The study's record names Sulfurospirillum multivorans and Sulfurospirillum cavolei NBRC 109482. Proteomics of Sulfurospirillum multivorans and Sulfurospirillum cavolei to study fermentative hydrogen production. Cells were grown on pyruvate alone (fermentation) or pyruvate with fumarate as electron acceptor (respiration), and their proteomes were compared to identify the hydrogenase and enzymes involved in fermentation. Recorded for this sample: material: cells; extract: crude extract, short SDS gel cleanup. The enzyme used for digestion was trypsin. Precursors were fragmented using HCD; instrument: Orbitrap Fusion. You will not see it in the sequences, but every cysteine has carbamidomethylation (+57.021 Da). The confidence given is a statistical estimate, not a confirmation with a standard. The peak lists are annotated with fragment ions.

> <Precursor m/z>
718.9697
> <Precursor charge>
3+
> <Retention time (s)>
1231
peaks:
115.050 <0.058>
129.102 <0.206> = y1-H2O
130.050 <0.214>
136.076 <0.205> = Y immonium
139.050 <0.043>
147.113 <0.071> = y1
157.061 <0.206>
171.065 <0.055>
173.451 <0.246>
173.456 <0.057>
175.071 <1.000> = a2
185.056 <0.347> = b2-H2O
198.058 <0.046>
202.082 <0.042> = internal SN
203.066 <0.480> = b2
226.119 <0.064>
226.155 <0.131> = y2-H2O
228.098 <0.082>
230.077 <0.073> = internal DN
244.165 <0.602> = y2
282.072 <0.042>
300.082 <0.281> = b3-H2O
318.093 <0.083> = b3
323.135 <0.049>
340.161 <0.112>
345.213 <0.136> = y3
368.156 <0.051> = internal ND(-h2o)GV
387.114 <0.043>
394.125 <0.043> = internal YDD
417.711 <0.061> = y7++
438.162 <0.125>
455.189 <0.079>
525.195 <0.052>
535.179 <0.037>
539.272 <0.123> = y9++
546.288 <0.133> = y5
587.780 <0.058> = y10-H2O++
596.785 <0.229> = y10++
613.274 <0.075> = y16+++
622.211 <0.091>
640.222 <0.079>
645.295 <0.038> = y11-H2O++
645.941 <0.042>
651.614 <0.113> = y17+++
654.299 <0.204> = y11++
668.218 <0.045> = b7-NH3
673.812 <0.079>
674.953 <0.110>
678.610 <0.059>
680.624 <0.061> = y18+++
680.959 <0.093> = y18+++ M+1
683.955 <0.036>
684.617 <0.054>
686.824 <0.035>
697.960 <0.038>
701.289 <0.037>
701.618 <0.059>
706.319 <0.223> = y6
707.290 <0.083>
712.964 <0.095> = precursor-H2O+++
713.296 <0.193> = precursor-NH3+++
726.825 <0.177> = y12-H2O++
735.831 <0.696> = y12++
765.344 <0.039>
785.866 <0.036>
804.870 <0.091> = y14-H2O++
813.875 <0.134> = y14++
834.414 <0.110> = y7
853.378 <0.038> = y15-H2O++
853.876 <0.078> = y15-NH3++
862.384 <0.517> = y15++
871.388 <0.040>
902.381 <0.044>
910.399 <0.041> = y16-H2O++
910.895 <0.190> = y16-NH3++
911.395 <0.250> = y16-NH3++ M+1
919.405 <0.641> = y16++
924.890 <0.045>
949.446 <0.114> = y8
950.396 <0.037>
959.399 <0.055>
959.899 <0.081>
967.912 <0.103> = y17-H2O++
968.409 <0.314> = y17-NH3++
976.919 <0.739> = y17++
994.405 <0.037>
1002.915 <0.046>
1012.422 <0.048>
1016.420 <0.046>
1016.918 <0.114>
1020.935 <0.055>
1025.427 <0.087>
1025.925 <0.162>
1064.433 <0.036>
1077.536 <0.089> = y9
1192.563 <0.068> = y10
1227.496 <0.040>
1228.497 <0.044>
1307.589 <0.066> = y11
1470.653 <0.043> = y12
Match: DSDND(-h2o)GVYDDKDKCSNTPK
Confidence: probable, 85%
Runners-up: -
Modifications: dehydration on D5
Elemental formula: C86H131N25O38S
Monoisotopic mass: 2153.8808 Da
Error: +3.0 ppm
Explained intensity: 74%
Organism: Sulfurospirillum multivorans
Neutral mass: 2153.887 Da